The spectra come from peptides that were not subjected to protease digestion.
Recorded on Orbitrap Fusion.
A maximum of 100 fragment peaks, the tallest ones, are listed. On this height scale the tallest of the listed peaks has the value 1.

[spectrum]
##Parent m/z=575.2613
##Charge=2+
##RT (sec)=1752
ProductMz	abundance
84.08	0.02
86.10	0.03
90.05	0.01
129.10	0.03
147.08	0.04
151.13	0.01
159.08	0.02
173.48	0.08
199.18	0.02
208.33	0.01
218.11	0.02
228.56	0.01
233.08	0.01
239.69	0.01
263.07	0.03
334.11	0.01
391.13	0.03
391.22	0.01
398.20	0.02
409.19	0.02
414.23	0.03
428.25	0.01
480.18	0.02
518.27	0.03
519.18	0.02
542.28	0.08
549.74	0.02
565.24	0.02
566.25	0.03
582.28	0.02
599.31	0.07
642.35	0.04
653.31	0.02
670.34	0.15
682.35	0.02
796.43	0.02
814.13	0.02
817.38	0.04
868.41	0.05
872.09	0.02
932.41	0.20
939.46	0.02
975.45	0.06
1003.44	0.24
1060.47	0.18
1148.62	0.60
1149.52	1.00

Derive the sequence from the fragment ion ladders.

The precursor m/z of 575.2613 at charge 2+ translates to a neutral mass of 1148.508 Da.

Reading the y ions from the C-terminus, with water plus a proton (19.018) as the start:
y1 90.05: +71.03 = A
y2 147.08: +57.03 = G
y3 218.11: +71.03 = A
y5 480.18: +262.07 = maybe D + M(+15.99), or M + M; order not shown
MH+ minus the last y ion: 669.34 = a gap, not read here

b ladder (N-terminus first), start = proton (1.007):
b ion 414.23: +413.22 = a gap, not read here
b ion 542.28: +128.05 = Q
b ion 599.31: +57.03 = G
b ion 670.34: +71.03 = A
b ion 817.38: +147.04 = M(+15.99)
b ion 932.41: +115.03 = D
b ion 1003.44: +71.03 = A
b ion 1060.47: +57.03 = G
Remaining mass between the last b ion and MH+ - H2O: 71.03 = A

Result: <gap 413.22>QGAM(ox)DAGA, incomplete where a mass is shown.

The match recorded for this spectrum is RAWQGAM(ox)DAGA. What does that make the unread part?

Gap 413.22 -> RAW (413.218)
Whole peptide: calculated 1148.503 Da, measured 1148.508.

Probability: 99%
Explained peaks: y1 90.05 | y2 147.08 | y3 218.11 | y5 480.18 | b3 414.23 | b4 542.28 | b5 599.31 | b6 670.34 | b7 817.38 | b7^2+ 409.19 | b8 932.41 | b9 1003.44 | b10 1060.47 | b5-NH3 582.28 | b6-NH3 653.31 | b8-CH4SO 868.41 | a6 642.35 | a9 975.45 | p-H2O^2+ 566.25 | p 1149.52 | int. AM(ox)D 334.11 | int. GAM(ox)D 391.13